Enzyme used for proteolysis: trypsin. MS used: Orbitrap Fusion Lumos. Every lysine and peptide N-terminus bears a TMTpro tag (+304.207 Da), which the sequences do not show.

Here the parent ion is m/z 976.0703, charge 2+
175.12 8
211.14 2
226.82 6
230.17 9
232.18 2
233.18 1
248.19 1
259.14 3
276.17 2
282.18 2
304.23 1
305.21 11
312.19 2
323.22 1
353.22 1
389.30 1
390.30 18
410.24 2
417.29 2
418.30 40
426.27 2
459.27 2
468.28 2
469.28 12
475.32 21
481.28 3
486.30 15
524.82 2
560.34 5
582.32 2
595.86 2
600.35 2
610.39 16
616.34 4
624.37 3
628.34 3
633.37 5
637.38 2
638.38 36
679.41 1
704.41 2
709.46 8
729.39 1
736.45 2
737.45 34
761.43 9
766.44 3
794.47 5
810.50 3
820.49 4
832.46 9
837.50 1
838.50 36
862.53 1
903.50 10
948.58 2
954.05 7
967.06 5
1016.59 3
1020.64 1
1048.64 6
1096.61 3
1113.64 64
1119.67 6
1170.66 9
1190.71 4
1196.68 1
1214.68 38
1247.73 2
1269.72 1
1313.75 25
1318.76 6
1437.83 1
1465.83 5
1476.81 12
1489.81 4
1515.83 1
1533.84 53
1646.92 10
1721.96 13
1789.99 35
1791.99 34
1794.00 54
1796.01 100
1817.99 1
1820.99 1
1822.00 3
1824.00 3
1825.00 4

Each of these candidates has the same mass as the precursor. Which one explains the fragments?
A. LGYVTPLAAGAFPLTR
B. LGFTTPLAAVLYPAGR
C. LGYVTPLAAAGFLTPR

Option A, LGYVTPLAAGAFPLTR.

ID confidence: confident
Fragment assignments: {"175.12": "y1+", "211.14": "internal PL", "259.14": "y2-NH3+", "276.17": "y2+", "282.18": "internal PLA", "305.21": "intact tag", "312.19": "internal TPL", "353.22": "internal PLAA", "390.30": "a1+", "410.24": "internal PLAAG", "418.30": "b1+", "469.28": "y4-NH3+", "475.32": "b2+", "481.28": "internal PLAAGA", "486.30": "y4+", "610.39": "a3+", "616.34": "y5-NH3+", "633.37": "y5+", "638.38": "b3+", "704.41": "y6+", "709.46": "a4+", "737.45": "b4+", "761.43": "y7+", "810.50": "a5+", "820.49": "b5-H2O+", "832.46": "y8+", "838.50": "b5+", "903.50": "y9+", "967.06": "prec-H2O++", "1016.59": "y10+", "1020.64": "a7+", "1048.64": "b7+", "1096.61": "y11-NH3+", "1113.64": "y11+", "1119.67": "b8+", "1190.71": "b9+", "1196.68": "y12-H2O+", "1214.68": "y12+", "1247.73": "b10+", "1313.75": "y13+", "1318.76": "b11+", "1437.83": "a12+", "1465.83": "b12+", "1476.81": "y14+", "1515.83": "y15-H2O+", "1533.84": "y15+"}